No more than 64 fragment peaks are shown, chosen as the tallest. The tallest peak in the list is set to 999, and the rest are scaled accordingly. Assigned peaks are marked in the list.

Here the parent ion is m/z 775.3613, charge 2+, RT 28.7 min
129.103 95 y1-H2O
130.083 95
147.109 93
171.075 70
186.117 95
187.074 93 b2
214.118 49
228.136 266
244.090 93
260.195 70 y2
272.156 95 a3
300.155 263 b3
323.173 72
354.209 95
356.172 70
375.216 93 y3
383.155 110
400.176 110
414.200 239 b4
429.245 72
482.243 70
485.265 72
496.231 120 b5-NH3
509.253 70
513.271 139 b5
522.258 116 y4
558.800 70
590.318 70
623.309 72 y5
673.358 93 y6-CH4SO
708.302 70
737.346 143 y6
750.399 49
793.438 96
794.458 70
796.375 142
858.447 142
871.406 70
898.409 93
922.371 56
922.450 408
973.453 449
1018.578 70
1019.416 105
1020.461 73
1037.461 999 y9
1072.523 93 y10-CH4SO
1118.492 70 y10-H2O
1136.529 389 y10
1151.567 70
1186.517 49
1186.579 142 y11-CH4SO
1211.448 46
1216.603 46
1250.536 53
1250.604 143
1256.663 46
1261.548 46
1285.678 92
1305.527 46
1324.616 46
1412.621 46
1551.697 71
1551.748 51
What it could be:
1. DALNVDGQNTM(ox)DIK (almost certain)
Modified residues: oxidation on M11; Monoisotopic mass: 1548.7090 Da; Cleavages seen: 9 of 13; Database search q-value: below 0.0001

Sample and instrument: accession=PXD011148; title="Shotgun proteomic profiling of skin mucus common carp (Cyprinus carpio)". Origin (species): Cyprinus carpio. Recorded for this sample: material: skin mucus; treatment: non-exposed control; group: non-exposed control. The proteins underwent trypsin digestion. The mass spectrometer used for acquisition was TripleTOF 5600.